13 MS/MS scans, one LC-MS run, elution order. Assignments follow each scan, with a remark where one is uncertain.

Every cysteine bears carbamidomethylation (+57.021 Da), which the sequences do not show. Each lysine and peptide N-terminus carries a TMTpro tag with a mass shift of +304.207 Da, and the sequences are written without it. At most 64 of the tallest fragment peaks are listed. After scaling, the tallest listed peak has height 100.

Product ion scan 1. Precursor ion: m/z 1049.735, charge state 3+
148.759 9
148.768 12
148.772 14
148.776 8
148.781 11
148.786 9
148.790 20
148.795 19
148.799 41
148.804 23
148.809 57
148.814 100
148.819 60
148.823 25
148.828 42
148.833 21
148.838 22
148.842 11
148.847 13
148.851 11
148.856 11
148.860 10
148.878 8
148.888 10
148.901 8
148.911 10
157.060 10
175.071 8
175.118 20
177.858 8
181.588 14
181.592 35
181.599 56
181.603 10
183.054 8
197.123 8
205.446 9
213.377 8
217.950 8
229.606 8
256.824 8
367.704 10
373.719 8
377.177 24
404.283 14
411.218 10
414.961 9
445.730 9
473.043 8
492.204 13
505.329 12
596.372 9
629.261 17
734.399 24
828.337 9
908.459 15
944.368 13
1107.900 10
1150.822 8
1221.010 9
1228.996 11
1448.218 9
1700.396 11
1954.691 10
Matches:
1. VTNDSSS[Phospho]SSSSSSSDSDSDGEEHDSDR: 20%
2. VTNDSSSS[Phospho]SSSSSSDSDSDGEEHDSDR: 15%
3. VTNDSSSSS[Phospho]SSSSSDSDSDGEEHDSDR: 10%
4. VTNDSSSSSS[Phospho]SSSSDSDSDGEEHDSDR: 5%
5. something else: 50%
The fragments leave the site open.
What each peak is, taking the likeliest candidate: 175.118 y1, 377.177 y3, 404.283 b1, 492.204 y4, 505.329 b2, 629.261 y5, 734.399 b4, 908.459 b6, 944.368 y8

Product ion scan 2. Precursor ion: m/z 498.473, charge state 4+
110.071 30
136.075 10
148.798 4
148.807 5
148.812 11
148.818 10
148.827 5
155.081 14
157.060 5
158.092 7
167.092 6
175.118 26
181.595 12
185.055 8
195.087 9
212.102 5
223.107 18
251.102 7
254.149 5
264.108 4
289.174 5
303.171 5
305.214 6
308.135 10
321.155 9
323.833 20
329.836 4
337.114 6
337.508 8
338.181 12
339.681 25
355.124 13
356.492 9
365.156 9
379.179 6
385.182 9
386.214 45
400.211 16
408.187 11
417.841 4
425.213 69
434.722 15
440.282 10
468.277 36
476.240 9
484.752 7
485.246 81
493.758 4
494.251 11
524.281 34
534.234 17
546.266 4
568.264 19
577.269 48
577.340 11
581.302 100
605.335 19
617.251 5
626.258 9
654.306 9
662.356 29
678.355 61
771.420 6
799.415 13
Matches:
1. YHGHS[Phospho]MSDPGISYR: 90%
2. YHGHSMS[Phospho]DPGISYR: 10%
The fragments leave the site open.
What each peak is, taking the likeliest candidate: 110.071 imm. H, 136.075 imm. Y, 158.092 y1-NH3, 175.118 y1, 303.171 b2++, 305.214 cleaved tag, 321.155 y2-NH3, 338.181 y2, 400.211 b4++, 408.187 y3-NH3, 425.213 y3, 434.722 b5-H3PO4++, 440.282 a1, 468.277 b1, 577.340 a2, 605.335 b2, 662.356 b3, 771.420 a4, 799.415 b4

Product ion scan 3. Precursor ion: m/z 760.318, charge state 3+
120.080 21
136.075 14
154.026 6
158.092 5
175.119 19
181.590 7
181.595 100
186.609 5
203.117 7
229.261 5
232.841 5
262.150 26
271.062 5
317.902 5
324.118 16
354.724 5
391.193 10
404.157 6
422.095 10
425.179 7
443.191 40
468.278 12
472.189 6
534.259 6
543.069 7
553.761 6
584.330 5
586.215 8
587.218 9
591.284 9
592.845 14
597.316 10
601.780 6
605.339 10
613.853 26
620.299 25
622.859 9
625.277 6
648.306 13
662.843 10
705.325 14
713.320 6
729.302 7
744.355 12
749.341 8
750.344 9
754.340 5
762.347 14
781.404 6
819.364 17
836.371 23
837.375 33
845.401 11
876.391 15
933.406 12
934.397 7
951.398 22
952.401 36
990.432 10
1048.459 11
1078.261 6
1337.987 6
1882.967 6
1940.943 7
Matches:
1. YEM[Oxidation]TYS[Phospho]GGGGGGGGGGGGGTSR: 55%
2. YEM[Oxidation]TY[Phospho]SGGGGGGGGGGGGGTSR: 40%
The fragments leave the site open.
What each peak is, taking the likeliest candidate: 136.075 imm. Y, 158.092 y1-NH3, 175.119 y1, 262.150 y2, 468.278 b1, 534.259 y6, 591.284 y7, 597.316 b2, 648.306 y8, 705.325 y9, 744.355 b3, 762.347 y10, 781.404 b4-CH4SO, 819.364 y11, 845.401 b4, 876.391 y12, 933.406 y13, 990.432 y14

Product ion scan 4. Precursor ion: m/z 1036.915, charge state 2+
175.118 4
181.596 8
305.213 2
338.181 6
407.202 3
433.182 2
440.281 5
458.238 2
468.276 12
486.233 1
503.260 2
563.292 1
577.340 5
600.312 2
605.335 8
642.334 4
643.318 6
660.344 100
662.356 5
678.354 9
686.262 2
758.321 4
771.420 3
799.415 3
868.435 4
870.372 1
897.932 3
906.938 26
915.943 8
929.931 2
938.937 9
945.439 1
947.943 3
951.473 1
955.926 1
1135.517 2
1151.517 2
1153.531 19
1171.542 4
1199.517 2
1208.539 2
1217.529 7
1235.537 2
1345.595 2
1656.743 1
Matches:
1. YHGHS[Phospho]M[Oxidation]SDPGVS[Phospho]YR: 80%
2. YHGHSM[Oxidation]S[Phospho]DPGVS[Phospho]YR: 15%
The fragments leave the site open.
What each peak is, taking the likeliest candidate: 175.118 y1, 305.213 cleaved tag, 338.181 y2, 407.202 y3-H3PO4, 440.281 a1, 468.276 b1, 563.292 y5-H3PO4, 577.340 a2, 605.335 b2, 660.344 y6-H3PO4, 662.356 b3, 758.321 y6, 771.420 a4, 799.415 b4, 868.435 b5-H3PO4, 1217.529 b8-H3PO4

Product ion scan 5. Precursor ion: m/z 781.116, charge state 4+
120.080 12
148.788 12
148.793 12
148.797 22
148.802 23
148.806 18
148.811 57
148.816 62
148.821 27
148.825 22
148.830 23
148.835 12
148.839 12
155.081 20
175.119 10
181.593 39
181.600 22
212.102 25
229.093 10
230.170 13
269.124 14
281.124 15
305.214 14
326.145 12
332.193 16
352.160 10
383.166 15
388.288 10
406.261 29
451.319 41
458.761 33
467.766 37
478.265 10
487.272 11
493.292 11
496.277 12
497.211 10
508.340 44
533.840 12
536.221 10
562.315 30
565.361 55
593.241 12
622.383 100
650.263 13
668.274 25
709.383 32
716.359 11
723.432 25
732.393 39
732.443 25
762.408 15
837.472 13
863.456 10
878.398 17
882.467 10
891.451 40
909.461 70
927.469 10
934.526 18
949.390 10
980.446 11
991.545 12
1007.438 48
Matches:
1. TSS[Phospho]FAEPGGGGGGGGGGPGGSASGPGGTGGGK: 85%
2. TS[Phospho]SFAEPGGGGGGGGGGPGGSASGPGGTGGGK: 5%
The fragments leave the site open.
What each peak is, taking the likeliest candidate: 120.080 imm. F, 155.081 internal-PG, 212.102 internal-PGG, 229.093 internal-GGGG, 269.124 internal-PGGG, 305.214 cleaved tag, 326.145 internal-PGGGG, 383.166 internal-PGGGGG, 406.261 b1, 451.319 y1, 458.761 y8-H2O++, 467.766 y8++, 487.272 y9-H2O++, 493.292 b2, 496.277 y9++, 508.340 y2, 562.315 b3-H3PO4, 565.361 y3, 622.383 y4, 709.383 b4-H3PO4, 723.432 y5, 837.472 y7, 878.398 b5, 909.461 b6-H3PO4, 934.526 y8, 991.545 y9, 1007.438 b6

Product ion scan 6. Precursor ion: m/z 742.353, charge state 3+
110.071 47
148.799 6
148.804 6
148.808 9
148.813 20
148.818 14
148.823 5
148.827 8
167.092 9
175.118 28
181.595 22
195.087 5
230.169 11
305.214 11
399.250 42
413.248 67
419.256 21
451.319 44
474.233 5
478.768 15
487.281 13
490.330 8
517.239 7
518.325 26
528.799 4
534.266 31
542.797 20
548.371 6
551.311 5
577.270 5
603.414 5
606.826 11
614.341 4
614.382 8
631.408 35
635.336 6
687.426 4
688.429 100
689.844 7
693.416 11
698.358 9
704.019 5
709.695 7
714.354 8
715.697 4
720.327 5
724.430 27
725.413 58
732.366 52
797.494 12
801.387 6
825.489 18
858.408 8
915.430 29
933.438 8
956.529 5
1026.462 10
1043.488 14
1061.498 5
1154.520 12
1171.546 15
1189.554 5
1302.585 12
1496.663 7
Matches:
1. NVLGHMQQGGS[Phospho]PTPFDR: 99%
What each peak is: 110.071 imm. H, 167.092 internal-GH-CO, 175.118 y1, 195.087 internal-GH, 305.214 cleaved tag, 413.248 b5++, 419.256 b1, 478.768 b6++, 490.330 a2, 517.239 y4-NH3, 518.325 b2, 534.266 y4, 542.797 b7++, 603.414 a3, 606.826 b8++, 614.382 b3-NH3, 631.408 b3, 635.336 b9++, 688.429 b4, 698.358 b11-H3PO4++, 709.695 precursor-H3PO4+++, 714.354 y6-H2O, 720.327 y13-H3PO4++, 732.366 y6, 797.494 a5, 801.387 y7-H3PO4, 825.489 b5, 858.408 y8-H3PO4, 915.430 y9-H3PO4, 956.529 b6, 1043.488 y10-H3PO4, 1171.546 y11-H3PO4, 1302.585 y12-H3PO4, 1496.663 y14-H3PO4

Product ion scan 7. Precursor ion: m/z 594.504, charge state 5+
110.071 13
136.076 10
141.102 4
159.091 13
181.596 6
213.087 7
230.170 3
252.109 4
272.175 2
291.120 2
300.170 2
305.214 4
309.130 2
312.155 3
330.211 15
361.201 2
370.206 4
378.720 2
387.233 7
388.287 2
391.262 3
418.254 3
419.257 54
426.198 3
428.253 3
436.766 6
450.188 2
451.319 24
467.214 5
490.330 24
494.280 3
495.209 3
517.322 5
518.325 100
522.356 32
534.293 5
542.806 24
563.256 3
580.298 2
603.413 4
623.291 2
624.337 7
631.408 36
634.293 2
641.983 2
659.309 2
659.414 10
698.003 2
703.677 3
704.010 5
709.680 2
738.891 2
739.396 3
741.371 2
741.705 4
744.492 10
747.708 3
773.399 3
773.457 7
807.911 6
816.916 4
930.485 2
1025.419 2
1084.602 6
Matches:
1. NVIIWGNHSS[Phospho]TQYPDVNHAK: 80%
2. NVIIWGNHS[Phospho]STQYPDVNHAK: 15%
3. NVIIWGNHSST[Phospho]QYPDVNHAK: 5%
The fragments leave the site open.
What each peak is, taking the likeliest candidate: 110.071 imm. H, 136.076 imm. Y, 159.091 imm. W, 213.087 internal-PD, 252.109 internal-NH, 272.175 internal-IW-CO, 300.170 internal-IW, 305.214 cleaved tag, 309.130 internal-GNH, 312.155 internal-PDV, 330.211 y3++, 378.720 y4-NH3++, 387.233 y4++, 391.262 a1, 419.257 b1, 426.198 internal-PDVN, 428.253 y5-NH3++, 436.766 y5++, 451.319 y1, 490.330 a2, 494.280 y6++, 495.209 internal-WGNH, 518.325 b2, 522.356 y2, 534.293 y7-NH3++, 542.806 y7++, 563.256 internal-PDVNH, 603.413 a3, 623.291 y13+++, 624.337 y8++, 631.408 b3, 634.293 internal-PDVNHA, 659.414 y3, 738.891 y10++, 739.396 y10++ iso1, 744.492 b4, 773.399 y11-H3PO4++, 773.457 y4, 816.916 y12-H3PO4++, 1084.602 y7

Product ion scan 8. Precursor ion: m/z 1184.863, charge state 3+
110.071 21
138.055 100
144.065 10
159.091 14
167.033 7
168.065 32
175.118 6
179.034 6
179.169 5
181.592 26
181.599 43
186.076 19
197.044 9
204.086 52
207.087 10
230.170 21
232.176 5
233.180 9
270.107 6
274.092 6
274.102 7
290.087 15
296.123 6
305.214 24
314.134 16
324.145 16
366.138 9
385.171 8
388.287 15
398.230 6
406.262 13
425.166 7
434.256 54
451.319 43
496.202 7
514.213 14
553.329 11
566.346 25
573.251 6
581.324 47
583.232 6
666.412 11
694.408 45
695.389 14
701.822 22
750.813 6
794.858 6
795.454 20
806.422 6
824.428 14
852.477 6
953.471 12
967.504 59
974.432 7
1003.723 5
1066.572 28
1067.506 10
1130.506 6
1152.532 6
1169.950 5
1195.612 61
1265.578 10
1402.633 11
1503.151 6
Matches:
1. EFITGDVEPTDAESAWHS[Phospho]ENEEEDK: 99%
What each peak is: 110.071 imm. H, 159.091 imm. W, 274.102 internal-TGD, 296.123 internal-PTD-H2O, 305.214 cleaved tag, 314.134 internal-PTD, 324.145 internal-WH, 385.171 internal-PTDA, 406.262 a1, 434.256 b1, 451.319 y1, 514.213 internal-PTDAE, 553.329 a2, 566.346 y2, 581.324 b2, 666.412 a3, 694.408 b3, 695.389 y3, 701.822 y9-H3PO4++, 750.813 y9++, 794.858 y10-H3PO4++, 795.454 b4, 806.422 y4-H2O, 824.428 y4, 852.477 b5, 953.471 y5, 967.504 b6, 1066.572 b7, 1067.506 y6, 1130.506 y17-H3PO4++, 1195.612 b8, 1265.578 y8-H3PO4, 1402.633 y9-H3PO4

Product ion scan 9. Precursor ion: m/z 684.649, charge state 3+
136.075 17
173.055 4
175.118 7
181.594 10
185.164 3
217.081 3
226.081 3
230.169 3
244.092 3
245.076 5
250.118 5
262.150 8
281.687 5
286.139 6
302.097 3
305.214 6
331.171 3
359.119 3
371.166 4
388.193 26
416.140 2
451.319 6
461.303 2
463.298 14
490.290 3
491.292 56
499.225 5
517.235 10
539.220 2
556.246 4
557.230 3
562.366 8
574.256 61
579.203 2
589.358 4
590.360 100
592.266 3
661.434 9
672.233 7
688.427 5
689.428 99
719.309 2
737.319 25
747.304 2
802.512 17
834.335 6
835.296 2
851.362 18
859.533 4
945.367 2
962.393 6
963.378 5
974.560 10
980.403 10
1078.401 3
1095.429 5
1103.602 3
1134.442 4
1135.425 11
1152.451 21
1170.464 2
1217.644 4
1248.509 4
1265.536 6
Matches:
1. WVVIGDENYGEGS[Phospho]SR: 95%
2. WVVIGDENYGEGSS[Phospho]R: 5%
The fragments leave the site open.
What each peak is, taking the likeliest candidate: 136.075 imm. Y, 173.055 internal-GD, 175.118 y1, 217.081 internal-DE-CO, 226.081 internal-EN-H2O, 244.092 internal-EN, 245.076 internal-DE, 262.150 y2, 286.139 internal-IGD, 302.097 internal-GDE, 305.214 cleaved tag, 331.171 y3-H3PO4, 359.119 internal-DEN, 388.193 y4-H3PO4, 416.140 internal-GDEN, 463.298 a1, 491.292 b1, 517.235 y5-H3PO4, 562.366 a2, 574.256 y6-H3PO4, 590.360 b2, 661.434 a3, 672.233 y6, 689.428 b3, 737.319 y7-H3PO4, 802.512 b4, 835.296 y7, 851.362 y8-H3PO4, 859.533 b5, 974.560 b6, 980.403 y9-H3PO4, 1095.429 y10-H3PO4, 1103.602 b7, 1152.451 y11-H3PO4, 1217.644 b8, 1265.536 y12-H3PO4

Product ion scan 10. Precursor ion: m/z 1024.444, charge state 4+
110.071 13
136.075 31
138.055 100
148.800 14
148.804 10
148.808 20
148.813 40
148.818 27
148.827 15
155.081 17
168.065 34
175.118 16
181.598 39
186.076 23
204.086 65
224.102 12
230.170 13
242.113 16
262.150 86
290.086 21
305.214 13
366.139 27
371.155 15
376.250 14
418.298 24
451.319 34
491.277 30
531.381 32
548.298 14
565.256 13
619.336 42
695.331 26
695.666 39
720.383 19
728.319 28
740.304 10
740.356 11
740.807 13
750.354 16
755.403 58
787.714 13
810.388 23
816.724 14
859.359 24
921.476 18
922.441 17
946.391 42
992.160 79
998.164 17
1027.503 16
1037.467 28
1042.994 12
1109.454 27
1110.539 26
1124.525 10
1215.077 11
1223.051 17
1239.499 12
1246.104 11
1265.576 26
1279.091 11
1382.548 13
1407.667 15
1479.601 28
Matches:
1. ADGATSDDLDLHDDRLS[Phospho]YLSAPGSEYSMYSTDSR: 40%
2. ADGATSDDLDLHDDRLSYLS[Phospho]APGSEYSMYSTDSR: 35%
3. ADGATSDDLDLHDDRLSY[Phospho]LSAPGSEYSMYSTDSR: 25%
The fragments leave the site open.
What each peak is, taking the likeliest candidate: 110.071 imm. H, 136.075 imm. Y, 175.118 y1, 224.102 internal-PGS-H2O, 242.113 internal-PGS, 262.150 y2, 305.214 cleaved tag, 371.155 internal-PGSE, 376.250 b1, 491.277 b2, 548.298 b3, 565.256 y5, 619.336 b4, 720.383 b5, 728.319 y6, 740.304 y13++, 740.807 y13++ iso1, 859.359 y7, 922.441 b7, 946.391 y8, 1037.467 b8, 1109.454 y9, 1265.576 b10, 1382.548 y12, 1479.601 y13

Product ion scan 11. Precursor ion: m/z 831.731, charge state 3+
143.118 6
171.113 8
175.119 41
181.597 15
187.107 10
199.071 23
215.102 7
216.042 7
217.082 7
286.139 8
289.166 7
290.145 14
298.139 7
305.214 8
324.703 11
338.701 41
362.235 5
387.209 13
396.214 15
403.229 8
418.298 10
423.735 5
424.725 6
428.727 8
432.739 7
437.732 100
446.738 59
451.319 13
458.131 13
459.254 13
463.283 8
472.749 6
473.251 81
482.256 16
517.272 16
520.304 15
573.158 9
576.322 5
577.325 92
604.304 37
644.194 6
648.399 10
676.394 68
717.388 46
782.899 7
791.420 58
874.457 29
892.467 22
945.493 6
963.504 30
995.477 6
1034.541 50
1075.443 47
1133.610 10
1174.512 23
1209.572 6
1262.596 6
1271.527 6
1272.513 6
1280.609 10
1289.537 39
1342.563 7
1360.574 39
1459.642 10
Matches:
1. GTGGVDTAAVADVY[Phospho]DISNIDR: 99%
What each peak is: 143.118 internal-AV-CO, 171.113 internal-AV, 175.119 y1, 187.107 internal-VD-CO, 199.071 internal-DT-H2O, 215.102 internal-VD, 216.042 imm. Y(ph), 217.082 internal-DT, 286.139 internal-VAD, 290.145 y2, 305.214 cleaved tag, 362.235 b1, 403.229 y3, 458.131 internal-DVY[Phospho], 463.283 b2, 517.272 y4, 520.304 b3, 573.158 internal-DVY[Phospho]D, 577.325 b4, 604.304 y5, 648.399 a5, 676.394 b5, 717.388 y6, 791.420 b6, 874.457 b7-H2O, 892.467 b7, 945.493 b8-H2O, 963.504 b8, 1034.541 b9, 1075.443 y8, 1133.610 b10, 1174.512 y9, 1271.527 y10-H2O, 1272.513 y10-NH3, 1289.537 y10, 1342.563 y11-H2O, 1360.574 y11, 1459.642 y12

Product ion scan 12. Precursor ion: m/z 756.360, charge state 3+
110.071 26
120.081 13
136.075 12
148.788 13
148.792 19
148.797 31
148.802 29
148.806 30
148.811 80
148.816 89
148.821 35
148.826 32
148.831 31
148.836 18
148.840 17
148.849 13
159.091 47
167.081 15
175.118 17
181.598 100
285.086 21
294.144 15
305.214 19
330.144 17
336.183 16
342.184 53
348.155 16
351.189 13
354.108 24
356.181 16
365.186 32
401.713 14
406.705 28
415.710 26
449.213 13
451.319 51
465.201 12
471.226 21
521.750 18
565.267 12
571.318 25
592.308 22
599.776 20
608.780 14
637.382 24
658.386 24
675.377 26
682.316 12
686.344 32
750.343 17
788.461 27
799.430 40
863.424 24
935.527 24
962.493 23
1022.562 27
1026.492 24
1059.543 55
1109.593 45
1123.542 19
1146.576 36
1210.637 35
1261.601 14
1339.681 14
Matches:
1. MS[Phospho]SHTETSSFLQTLTGR: 55%
2. MSS[Phospho]HTETSSFLQTLTGR: 45%
The fragments leave the site open.
What each peak is, taking the likeliest candidate: 110.071 imm. H, 120.081 imm. F, 175.118 y1, 305.214 cleaved tag, 365.186 b4-H3PO4++, 415.710 b5-H3PO4++, 592.308 b3-H3PO4, 675.377 y6, 788.461 y7, 935.527 y8, 1022.562 y9, 1109.593 y10, 1210.637 y11, 1339.681 y12

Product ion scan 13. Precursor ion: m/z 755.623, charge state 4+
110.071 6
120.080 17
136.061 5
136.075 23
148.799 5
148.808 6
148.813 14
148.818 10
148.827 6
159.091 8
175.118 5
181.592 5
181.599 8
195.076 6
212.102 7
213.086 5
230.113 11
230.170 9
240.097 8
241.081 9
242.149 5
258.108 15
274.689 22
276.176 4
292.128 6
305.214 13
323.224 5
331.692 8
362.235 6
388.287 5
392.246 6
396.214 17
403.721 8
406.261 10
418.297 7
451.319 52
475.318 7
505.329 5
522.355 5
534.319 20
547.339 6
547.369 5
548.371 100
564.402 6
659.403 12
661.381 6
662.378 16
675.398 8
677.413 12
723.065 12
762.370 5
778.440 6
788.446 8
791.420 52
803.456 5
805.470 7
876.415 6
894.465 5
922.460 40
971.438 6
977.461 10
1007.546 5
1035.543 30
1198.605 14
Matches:
1. TQQEMLYQTQMS[Phospho]TFIQEPK: 50%
2. TQQEMLYQT[Phospho]QMSTFIQEPK: 25%
3. TQQEMLYQTQMST[Phospho]FIQEPK: 25%
The fragments leave the site open.
What each peak is, taking the likeliest candidate: 120.080 imm. F, 136.075 imm. Y, 212.102 internal-QT-H2O, 230.113 internal-QT, 240.097 internal-QE-H2O, 242.149 internal-IQ, 258.108 internal-QE, 274.689 y2++, 292.128 internal-YQ, 305.214 cleaved tag, 406.261 b1, 451.319 y1, 534.319 b2, 548.371 y2, 659.403 y3-H2O, 662.378 b3, 677.413 y3, 788.446 y4-NH3, 791.420 b4, 805.470 y4, 894.465 a5, 922.460 b5, 1007.546 a6, 1035.543 b6, 1198.605 b7

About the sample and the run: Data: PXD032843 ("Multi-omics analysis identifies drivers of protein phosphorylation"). The sample was sourced from Mus musculus. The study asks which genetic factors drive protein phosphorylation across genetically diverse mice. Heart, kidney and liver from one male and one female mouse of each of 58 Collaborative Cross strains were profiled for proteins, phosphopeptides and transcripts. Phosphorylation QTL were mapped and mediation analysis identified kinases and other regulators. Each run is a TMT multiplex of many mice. Experimental condition: strain: Collaborative Cross strains (mixed in multiplex); material: heart; treatment: fasted 6 hours; extract: Fe-NTA phosphopeptide enrichment; multiplexed samples: male and female mice of 58 Collaborative Cross strains plus pooled reference. The proteins had been digested by trypsin. The fragmentation method was HCD.